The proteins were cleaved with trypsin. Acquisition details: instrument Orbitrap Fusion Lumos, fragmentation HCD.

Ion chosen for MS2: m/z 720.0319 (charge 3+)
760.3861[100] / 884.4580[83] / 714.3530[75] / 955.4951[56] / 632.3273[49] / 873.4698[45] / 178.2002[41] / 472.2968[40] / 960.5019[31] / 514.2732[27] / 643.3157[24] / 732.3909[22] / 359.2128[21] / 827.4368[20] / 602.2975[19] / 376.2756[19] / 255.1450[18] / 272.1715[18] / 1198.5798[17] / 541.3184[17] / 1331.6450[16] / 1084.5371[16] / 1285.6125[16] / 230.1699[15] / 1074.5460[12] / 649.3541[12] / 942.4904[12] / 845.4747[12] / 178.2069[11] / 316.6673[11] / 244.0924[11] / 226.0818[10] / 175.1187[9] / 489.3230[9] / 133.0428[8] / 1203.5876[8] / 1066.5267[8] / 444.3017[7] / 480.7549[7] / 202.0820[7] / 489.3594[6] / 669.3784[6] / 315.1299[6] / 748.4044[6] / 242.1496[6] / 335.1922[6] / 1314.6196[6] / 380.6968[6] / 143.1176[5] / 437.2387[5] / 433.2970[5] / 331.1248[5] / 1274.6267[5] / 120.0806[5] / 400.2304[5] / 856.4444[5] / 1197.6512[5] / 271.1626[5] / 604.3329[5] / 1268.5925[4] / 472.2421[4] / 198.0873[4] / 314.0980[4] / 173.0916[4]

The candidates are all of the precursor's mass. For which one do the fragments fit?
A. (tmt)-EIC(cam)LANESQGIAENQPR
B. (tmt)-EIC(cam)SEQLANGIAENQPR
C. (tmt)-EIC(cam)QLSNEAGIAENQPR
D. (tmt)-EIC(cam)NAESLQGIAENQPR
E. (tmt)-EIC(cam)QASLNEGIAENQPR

Final answer: C, (tmt)-EIC(cam)QLSNEAGIAENQPR.

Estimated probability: 0.99
Ion assignments:
Imm-C(cam): 133.0428
y1: 175.1187
int. SN: 202.0820
int. NE-H2O: 226.0818
whole tag: 230.1699
int. QL: 242.1496
int. NE: 244.0924
y2-NH3: 255.1450
y2: 272.1715
int. NEA: 315.1299
int. SNE: 331.1248
b1: 359.2128
y3: 400.2304
a2: 444.3017
b2: 472.2968
y4: 514.2732
a3: 604.3329
b3: 632.3273
y5: 643.3157
y6: 714.3530
a4: 732.3909
b4: 760.3861
y7: 827.4368
a5: 845.4747
b5-NH3: 856.4444
b5: 873.4698
y8: 884.4580
b6-H2O: 942.4904
y9: 955.4951
b6: 960.5019
y10-H2O: 1066.5267
b7: 1074.5460
y10: 1084.5371
y11: 1198.5798
b8: 1203.5876
y12-NH3: 1268.5925
b9: 1274.6267
y12: 1285.6125
b10-NH3: 1314.6196
b10: 1331.6450